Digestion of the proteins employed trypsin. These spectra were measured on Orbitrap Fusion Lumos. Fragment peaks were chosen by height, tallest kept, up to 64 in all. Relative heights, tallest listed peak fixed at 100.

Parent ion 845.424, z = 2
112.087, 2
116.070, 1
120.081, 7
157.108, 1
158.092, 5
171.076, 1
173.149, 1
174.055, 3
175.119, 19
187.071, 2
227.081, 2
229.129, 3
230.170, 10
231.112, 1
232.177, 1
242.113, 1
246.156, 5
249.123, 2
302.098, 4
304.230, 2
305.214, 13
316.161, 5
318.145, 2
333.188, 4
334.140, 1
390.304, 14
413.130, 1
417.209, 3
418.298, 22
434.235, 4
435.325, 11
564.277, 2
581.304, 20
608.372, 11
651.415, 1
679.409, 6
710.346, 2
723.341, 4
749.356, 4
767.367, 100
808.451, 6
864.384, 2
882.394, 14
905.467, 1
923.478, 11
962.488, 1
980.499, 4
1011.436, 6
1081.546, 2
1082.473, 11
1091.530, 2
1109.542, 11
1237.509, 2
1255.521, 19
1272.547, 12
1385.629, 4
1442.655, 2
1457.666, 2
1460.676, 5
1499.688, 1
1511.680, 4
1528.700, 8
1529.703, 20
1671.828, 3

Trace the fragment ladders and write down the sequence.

Precursor m/z = 845.424, charge = 2+, neutral mass = 1688.833 Da.

y ladder (C-terminus first), start = water + proton (19.018):
y1 175.119: +156.101 = R
y2 246.156: +71.037 = A
y3 333.188: +87.032 = S
y4 434.235: +101.047 = T
y5 581.304: +147.069 = F
y6 710.346: +129.042 = E
y7 767.367: +57.021 = G
y8 882.394: +115.027 = D
y9 1011.436: +129.042 = E
y10 1082.473: +71.037 = A
y11 1272.547: +190.074 = W(+3.99)
Mass difference, last y ion to MH+: 417.29 = L/I with the terminal +304.21

b series, N-terminal residue first, counted from a proton (1.007):
b1 418.298: +417.291 = L/I with the terminal +304.21
b2 608.372: +190.074 = W(+3.99)
b3 679.409: +71.037 = A
b4 808.451: +129.042 = E
b5 923.478: +115.027 = D
b6 980.499: +57.021 = G
b7 1109.542: +129.043 = E

It matches (+304.21)-LW(+3.99)AEDGEFTSAR, which is 1688.833 Da by calculation. The steps do not tell L from I, so the letters chosen there are not shown by the ladders.

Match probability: 0.90
Peak identities: 175.119 -> y1+; 246.156 -> y2+; 333.188 -> y3+; 434.235 -> y4+; 581.304 -> y5+; 710.346 -> y6+; 767.367 -> y7+; 882.394 -> y8+; 1011.436 -> y9+; 1082.473 -> y10+; 1272.547 -> y11+; 418.298 -> b1+; 608.372 -> b2+; 679.409 -> b3+; 808.451 -> b4+; 923.478 -> b5+; 980.499 -> b6+; 1109.542 -> b7+; 157.108 -> y1-H2O+; 158.092 -> y1-NH3+; 229.129 -> y2-NH3+; 316.161 -> y3-NH3+; 417.209 -> y4-NH3+; 564.277 -> y5-NH3+; 749.356 -> y7-H2O+; 864.384 -> y8-H2O+; 1255.521 -> y11-NH3+; 905.467 -> b5-H2O+; 962.488 -> b6-H2O+; 1091.530 -> b7-H2O+; 390.304 -> a1+; 651.415 -> a3+; 1081.546 -> a7+; 187.071 -> int. GE; 231.112 -> int. FT-H2O; 249.123 -> int. FT; 302.098 -> int. EDG; 334.140 -> int. GEF; 112.087 -> imm R-NH3; 120.081 -> imm F; 305.214 -> intact tag